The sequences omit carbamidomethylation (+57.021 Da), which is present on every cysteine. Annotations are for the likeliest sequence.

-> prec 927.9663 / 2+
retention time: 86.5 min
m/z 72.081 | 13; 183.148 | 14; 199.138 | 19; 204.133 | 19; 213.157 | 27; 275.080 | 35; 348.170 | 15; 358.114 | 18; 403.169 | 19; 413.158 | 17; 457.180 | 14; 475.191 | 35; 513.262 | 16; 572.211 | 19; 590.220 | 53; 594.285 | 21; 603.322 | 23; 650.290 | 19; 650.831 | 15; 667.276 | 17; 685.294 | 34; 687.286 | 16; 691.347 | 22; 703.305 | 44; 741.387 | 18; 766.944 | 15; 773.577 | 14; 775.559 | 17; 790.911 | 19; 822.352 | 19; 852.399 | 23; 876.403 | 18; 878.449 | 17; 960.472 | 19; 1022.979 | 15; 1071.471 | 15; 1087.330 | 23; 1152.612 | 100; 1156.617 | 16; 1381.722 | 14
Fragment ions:
m/z 603.322: y4
m/z 1152.612: y10
m/z 275.080: b2 +NC
m/z 475.191: b4 +TV
m/z 590.220: b5 +D
m/z 703.305: b6 +L
m/z 358.114: b3-H2O
m/z 457.180: b4-H2O
m/z 572.211: b5-H2O
m/z 685.294: b6-H2O
m/z 72.081: V immonium
Match: NCTVDLPGGPLQIEWR
Estimated confidence: 0.90
Mods: only the fixed ones | Mass error: +4.6 ppm | Share of listed intensity explained: 43% | Bonds covered: 5 of 15 | Protein match: diaminopimelate epimerase (L484_008907, W9REY5) | Position in protein: 322-337 | Measured neutral mass: 1853.918 Da | Residues whose order the peaks leave open: N1-C2, T3-V4, P7-Q12, I13-R16

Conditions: The sample was prepared from Morus alba. Conditions of this sample: material: suspension culture cells; extract: total protein, phenol extraction, tryptic digest. Protease: trypsin. Fragmentation was carried out by CID, with 6550 iFunnel Q-TOF LC/MS as the instrument.